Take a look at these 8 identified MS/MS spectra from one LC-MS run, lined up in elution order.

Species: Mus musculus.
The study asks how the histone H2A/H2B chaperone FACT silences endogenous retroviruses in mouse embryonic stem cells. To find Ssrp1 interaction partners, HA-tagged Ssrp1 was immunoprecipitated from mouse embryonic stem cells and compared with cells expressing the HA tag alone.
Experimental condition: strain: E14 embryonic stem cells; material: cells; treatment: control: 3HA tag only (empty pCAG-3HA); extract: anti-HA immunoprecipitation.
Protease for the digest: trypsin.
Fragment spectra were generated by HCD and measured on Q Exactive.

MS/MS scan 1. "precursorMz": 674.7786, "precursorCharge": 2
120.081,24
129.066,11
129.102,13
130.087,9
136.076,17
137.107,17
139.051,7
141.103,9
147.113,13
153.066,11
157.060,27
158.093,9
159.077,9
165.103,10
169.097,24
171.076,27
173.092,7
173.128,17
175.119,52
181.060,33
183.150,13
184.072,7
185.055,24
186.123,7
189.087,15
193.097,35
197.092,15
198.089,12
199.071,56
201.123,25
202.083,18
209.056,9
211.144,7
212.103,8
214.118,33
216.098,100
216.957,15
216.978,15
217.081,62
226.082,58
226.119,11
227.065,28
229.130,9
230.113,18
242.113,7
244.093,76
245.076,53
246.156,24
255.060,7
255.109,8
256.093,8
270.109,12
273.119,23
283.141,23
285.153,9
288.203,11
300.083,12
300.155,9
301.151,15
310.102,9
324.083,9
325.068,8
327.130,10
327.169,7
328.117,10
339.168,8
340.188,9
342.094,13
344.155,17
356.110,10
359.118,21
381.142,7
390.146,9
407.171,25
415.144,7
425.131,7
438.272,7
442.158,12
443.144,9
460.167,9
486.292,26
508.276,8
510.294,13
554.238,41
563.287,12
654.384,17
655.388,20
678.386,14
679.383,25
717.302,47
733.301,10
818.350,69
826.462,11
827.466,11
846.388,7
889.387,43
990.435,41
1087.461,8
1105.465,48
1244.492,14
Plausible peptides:
* NEDTATYFC[+58.0055]AR 0.90
Fragment assignments: 120.08 = imm. F, 136.08 = imm. Y, 158.09 = y1-NH3, 173.09 = int. TA, 175.12 = y1, 189.09 = int. DT-CO, 199.07 = int. DT-H2O, 216.10 = a2, 217.08 = int. DT, 226.08 = b2-H2O, 227.07 = b2-NH3, 229.13 = y2-NH3, 244.09 = b2, 245.08 = int. ED, 246.16 = y2, 342.09 = b3-NH3, 359.12 = b3, 390.15 = y3-NH3, 407.17 = y3, 442.16 = b4-H2O, 443.14 = b4-NH3, 460.17 = b4, 554.24 = y4, 717.30 = y5, 818.35 = y6, 889.39 = y7, 990.44 = y8, 1087.46 = y9-H2O, 1105.47 = y9

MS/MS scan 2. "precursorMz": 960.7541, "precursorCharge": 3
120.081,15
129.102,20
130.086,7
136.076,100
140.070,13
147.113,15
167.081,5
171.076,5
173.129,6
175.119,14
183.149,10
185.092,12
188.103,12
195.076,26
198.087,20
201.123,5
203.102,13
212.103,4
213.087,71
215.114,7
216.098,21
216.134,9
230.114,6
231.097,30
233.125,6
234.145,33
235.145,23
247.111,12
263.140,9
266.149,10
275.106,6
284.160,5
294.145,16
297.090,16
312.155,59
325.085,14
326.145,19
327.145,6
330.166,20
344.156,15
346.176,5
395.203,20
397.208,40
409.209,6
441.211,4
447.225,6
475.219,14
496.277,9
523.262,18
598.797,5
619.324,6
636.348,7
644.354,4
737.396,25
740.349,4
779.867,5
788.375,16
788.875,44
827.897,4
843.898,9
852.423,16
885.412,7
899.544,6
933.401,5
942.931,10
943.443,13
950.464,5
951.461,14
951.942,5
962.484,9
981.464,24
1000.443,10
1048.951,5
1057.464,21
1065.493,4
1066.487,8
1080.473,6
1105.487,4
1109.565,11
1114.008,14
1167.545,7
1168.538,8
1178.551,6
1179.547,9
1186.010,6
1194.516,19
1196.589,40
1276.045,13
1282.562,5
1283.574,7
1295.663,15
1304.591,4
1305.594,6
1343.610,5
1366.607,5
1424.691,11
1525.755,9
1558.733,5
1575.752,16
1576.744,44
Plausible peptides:
* ETVYC[+58.0055]LNDDDETEVSKEDTIQGYR 0.90
Protein match: X-ray repair cross-complementing protein 5 (Xrcc5, P27641)
Organism: Mus musculus
Fragment assignments: 136.08 = imm. Y, 173.13 = int. TV-CO, 175.12 = y1, 201.12 = int. TV, 203.10 = a2, 213.09 = b2-H2O, 216.13 = int. SK, 231.10 = b2, 235.15 = int. VY-CO, 247.11 = int. C[+58.0055]L-CO, 263.14 = int. VY, 275.11 = int. C[+58.0055]L, 297.09 = int. YC[+58.0055]-CO, 312.16 = b3-H2O, 325.09 = int. YC[+58.0055], 330.17 = b3, 395.20 = y3, 475.22 = b4-H2O, 523.26 = y4, 598.80 = y10 2+, 619.32 = y5-NH3, 636.35 = y5, 737.40 = y6, 827.90 = y14 2+, 852.42 = y7, 885.41 = y15 2+, 942.93 = y16 2+, 981.46 = y8, 1000.44 = y17 2+, 1048.95 = y18-NH3 2+, 1057.46 = y18 2+, 1105.49 = y19-NH3 2+, 1109.57 = y9, 1114.01 = y19 2+, 1186.01 = y20-NH3 2+, 1194.52 = y20 2+, 1196.59 = y10, 1276.05 = y21 2+, 1295.66 = y11, 1424.69 = y12, 1525.76 = y13

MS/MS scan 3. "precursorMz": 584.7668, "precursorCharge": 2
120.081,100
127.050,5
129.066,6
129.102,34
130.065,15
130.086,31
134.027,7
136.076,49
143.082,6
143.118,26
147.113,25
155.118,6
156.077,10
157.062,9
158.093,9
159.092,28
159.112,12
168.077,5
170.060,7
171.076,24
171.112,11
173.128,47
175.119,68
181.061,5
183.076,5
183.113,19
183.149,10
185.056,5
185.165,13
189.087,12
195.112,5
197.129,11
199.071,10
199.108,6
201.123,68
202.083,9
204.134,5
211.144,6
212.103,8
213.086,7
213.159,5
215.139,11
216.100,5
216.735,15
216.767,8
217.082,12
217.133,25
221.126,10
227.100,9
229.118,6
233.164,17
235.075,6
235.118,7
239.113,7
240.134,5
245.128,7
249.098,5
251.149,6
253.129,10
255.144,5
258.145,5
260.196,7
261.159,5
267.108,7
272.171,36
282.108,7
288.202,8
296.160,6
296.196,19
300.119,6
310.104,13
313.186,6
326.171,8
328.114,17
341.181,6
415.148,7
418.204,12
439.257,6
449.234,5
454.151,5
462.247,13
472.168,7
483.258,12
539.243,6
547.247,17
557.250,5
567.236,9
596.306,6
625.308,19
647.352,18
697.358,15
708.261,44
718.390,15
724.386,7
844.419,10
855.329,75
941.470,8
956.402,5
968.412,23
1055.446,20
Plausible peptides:
* LSIFC[+58.0055]EQDR 0.90
Protein match: Pleckstrin homology domain-containing family A member 7 (Plekha7, Q3UIL6)
Organism: Mus musculus
Fragment assignments: 120.08 = imm. F, 158.09 = y1-NH3, 173.13 = a2, 175.12 = y1, 183.11 = b2-H2O, 201.12 = b2, 296.20 = b3-H2O, 418.20 = y3, 547.25 = y4, 708.26 = y5, 855.33 = y6, 968.41 = y7, 1055.45 = y8

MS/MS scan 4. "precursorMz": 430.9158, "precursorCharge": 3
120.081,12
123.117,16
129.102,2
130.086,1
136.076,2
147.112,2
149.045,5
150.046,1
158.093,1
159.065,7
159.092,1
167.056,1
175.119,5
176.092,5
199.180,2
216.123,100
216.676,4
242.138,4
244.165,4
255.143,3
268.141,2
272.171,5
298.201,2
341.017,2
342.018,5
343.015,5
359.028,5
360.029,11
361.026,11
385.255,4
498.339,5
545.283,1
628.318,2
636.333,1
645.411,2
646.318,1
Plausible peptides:
* QRPYTFLLPR 0.99
Precursor mass error: +0.9 ppm
Matched intensity: 18%
Protein match: WD and tetratricopeptide repeats protein 1 (Wdtc1, Q80ZK9)
Organism: Mus musculus
Order taken from the database: Q1-Y4
Fragment assignments: 120.08 = imm. F, 136.08 = imm. Y, 158.09 = y1-NH3, 175.12 = y1, 255.14 = y2-NH3, 268.14 = b2-NH3, 272.17 = y2, 385.26 = y3, 498.34 = y4, 545.28 = b4, 628.32 = b5-H2O, 645.41 = y5

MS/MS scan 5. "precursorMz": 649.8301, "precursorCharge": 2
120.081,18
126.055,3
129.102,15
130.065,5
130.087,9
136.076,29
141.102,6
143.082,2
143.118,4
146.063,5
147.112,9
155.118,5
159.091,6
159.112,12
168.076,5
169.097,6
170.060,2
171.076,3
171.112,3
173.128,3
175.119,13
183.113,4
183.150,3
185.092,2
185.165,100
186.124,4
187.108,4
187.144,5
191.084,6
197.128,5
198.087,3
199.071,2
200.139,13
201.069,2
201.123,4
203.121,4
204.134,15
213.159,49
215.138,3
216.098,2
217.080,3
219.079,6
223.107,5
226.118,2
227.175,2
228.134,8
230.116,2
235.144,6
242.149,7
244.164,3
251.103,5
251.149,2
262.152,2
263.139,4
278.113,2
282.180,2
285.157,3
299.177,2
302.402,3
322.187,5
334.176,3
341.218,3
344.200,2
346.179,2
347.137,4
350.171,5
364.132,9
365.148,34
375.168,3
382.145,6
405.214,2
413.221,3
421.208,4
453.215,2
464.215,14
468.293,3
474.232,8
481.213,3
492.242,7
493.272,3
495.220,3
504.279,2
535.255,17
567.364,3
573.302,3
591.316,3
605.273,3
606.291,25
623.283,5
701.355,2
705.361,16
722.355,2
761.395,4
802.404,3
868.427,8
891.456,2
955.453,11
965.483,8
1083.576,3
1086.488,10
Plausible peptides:
* LVMSYVAAVC[+58.0055]GK 0.90
Fragment assignments: 129.10 = y1-H2O, 130.09 = y1-NH3, 136.08 = imm. Y, 143.08 = int. AA, 143.12 = int. VA-CO, 147.11 = y1, 171.11 = int. VA, 185.17 = a2, 186.12 = y2-H2O, 187.11 = y2-NH3, 191.08 = int. MS-CO, 201.07 = int. MS-H2O, 204.13 = y2, 213.16 = b2, 219.08 = int. MS, 223.11 = int. SY-CO, 235.14 = int. YV-CO, 242.15 = int. VAA, 251.10 = int. SY, 263.14 = int. YV, 334.18 = int. YVA, 341.22 = int. VAAV, 344.20 = b3, 347.14 = y3-H2O, 350.17 = int. SYV, 364.13 = int. MSY-H2O, 365.15 = y3, 382.15 = int. MSY, 405.21 = int. YVAA, 413.22 = b4-H2O, 421.21 = int. SYVA, 464.22 = y4, 481.21 = int. VMSY, 535.26 = y5, 606.29 = y6, 705.36 = y7, 868.43 = y8, 955.45 = y9, 1086.49 = y10

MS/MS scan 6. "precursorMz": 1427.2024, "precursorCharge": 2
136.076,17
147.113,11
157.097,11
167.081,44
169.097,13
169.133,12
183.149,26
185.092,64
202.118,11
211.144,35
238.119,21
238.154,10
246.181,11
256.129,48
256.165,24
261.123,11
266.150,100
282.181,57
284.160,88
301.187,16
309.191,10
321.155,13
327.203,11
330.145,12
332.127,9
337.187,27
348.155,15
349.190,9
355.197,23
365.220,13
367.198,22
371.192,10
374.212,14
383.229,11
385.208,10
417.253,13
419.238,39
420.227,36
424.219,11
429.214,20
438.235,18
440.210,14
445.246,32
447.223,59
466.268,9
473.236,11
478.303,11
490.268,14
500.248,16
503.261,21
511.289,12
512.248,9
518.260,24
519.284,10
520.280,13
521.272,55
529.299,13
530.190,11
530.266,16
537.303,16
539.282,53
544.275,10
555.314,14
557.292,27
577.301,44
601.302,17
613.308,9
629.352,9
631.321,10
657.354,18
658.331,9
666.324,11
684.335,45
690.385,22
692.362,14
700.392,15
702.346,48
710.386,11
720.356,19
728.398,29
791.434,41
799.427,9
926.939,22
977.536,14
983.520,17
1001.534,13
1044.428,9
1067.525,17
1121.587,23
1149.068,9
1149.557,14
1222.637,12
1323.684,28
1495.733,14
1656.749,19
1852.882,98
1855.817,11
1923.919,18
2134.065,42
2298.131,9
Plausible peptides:
* TTAPSVYPLAPVC[+58.0055]GDTTGSSVTLGC[+58.0055]LVK 0.90
Fragment assignments: 136.08 = imm. Y, 147.11 = y1, 185.09 = b2-H2O, 246.18 = y2, 256.13 = b3-H2O, 266.15 = int. PSV-H2O, 282.18 = int. PLA, 284.16 = int. PSV, 332.13 = int. LGC[+58.0055], 355.20 = int. APSV, 371.19 = b4, 440.21 = b5-H2O, 445.25 = int. YPLA, 447.22 = int. PSVY, 478.30 = int. PLAPV, 520.28 = y4, 529.30 = a6, 530.19 = int. PVC[+58.0055]GD, 539.28 = b6-H2O, 544.28 = int. PSVYP, 557.29 = b6, 577.30 = y5, 690.39 = y6, 692.36 = a7, 702.35 = b7-H2O, 720.36 = b7, 791.43 = y7, 926.94 = y18 2+, 977.54 = y9, 983.52 = b10-H2O, 1001.53 = b10, 1067.53 = y21 2+, 1121.59 = y11, 1149.07 = y22 2+, 1222.64 = y12, 1323.68 = y13, 1495.73 = y15, 1656.75 = y16, 1852.88 = y18, 1923.92 = y19

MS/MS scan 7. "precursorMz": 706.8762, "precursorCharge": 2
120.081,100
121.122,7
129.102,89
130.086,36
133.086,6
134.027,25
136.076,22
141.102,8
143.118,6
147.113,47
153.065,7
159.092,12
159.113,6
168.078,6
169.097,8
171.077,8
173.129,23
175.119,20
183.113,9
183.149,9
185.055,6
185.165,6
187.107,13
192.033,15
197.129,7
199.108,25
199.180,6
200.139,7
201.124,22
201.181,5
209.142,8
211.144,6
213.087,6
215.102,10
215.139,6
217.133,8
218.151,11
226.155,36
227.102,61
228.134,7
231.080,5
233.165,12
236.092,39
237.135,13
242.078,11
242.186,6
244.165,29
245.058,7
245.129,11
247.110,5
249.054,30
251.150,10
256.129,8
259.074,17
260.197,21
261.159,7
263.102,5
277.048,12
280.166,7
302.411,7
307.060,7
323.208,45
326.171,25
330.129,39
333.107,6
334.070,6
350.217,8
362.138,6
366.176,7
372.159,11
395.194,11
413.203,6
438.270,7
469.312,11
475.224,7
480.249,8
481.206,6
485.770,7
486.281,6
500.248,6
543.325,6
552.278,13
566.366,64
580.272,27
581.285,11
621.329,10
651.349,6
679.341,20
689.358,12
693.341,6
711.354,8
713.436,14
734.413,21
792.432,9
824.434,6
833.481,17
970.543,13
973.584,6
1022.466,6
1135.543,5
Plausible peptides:
* VDDIHVIC[+58.0055]SLLK 0.90
Protein match: Rac GTPase-activating protein 1 (Racgap1, Q9WVM1)
Organism: Mus musculus
Fragment assignments: 129.10 = y1-H2O, 130.09 = y1-NH3, 147.11 = y1, 187.11 = a2, 215.10 = b2, 242.19 = y2-H2O, 260.20 = y2, 330.13 = b3, 350.22 = int. IHV, 362.14 = int. IC[+58.0055]S, 366.18 = int. DIH, 475.22 = int. IC[+58.0055]SL, 481.21 = int. DDIH, 485.77 = y8 2+, 552.28 = a5, 580.27 = b5, 621.33 = y5, 651.35 = a6, 679.34 = b6, 734.41 = y6, 792.43 = b7, 833.48 = y7, 970.54 = y8, 1022.47 = b9-H2O, 1135.54 = b10-H2O

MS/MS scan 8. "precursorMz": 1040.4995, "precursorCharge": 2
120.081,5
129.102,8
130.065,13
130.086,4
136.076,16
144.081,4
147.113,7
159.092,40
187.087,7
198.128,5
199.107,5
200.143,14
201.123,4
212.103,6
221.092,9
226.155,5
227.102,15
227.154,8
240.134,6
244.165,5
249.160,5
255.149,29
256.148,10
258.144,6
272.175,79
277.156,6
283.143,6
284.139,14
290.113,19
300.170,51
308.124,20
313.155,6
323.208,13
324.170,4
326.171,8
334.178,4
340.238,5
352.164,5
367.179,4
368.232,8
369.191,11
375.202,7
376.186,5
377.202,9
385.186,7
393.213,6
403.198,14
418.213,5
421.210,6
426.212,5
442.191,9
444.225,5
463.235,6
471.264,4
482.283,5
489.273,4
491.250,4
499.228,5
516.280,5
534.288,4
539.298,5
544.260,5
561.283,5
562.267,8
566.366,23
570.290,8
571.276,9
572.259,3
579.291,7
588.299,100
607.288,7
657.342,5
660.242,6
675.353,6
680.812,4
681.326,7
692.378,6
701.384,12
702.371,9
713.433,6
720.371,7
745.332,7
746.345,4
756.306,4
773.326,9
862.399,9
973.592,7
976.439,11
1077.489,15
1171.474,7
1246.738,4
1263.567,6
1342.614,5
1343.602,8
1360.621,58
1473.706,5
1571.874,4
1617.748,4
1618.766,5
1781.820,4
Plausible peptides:
* WLYGSLPWTNC[+58.0055]LPNTEK 0.90
Protein match: Serine/threonine-protein kinase VRK3 (Vrk3, Q8K3G5)
Organism: Mus musculus
Fragment assignments: 129.10 = y1-H2O, 130.09 = y1-NH3, 136.08 = imm. Y, 147.11 = y1, 159.09 = imm. W, 201.12 = int. SL, 212.10 = int. PN, 221.09 = int. YG, 249.16 = int. LY-CO, 258.14 = y2-H2O, 272.18 = a2, 277.16 = int. LY, 284.14 = int. PW, 290.11 = int. YGS-H2O, 300.17 = b2, 308.12 = int. YGS, 334.18 = int. LYG, 367.18 = int. PWT-H2O, 377.20 = y3, 385.19 = int. PWT, 421.21 = int. LYGS, 442.19 = int. PNTE, 463.24 = b3, 491.25 = y4, 499.23 = int. PWTN, 570.29 = y5-H2O, 571.28 = y5-NH3, 579.29 = a5, 588.30 = y5, 607.29 = b5, 660.24 = int. PWTNC[+58.0055], 680.81 = y11 2+, 692.38 = a6, 701.38 = y6, 720.37 = b6, 773.33 = int. PWTNC[+58.0055]L, 862.40 = y7, 976.44 = y8, 1077.49 = y9, 1263.57 = y10, 1342.61 = y11-H2O, 1343.60 = y11-NH3, 1360.62 = y11, 1473.71 = y12, 1617.75 = y14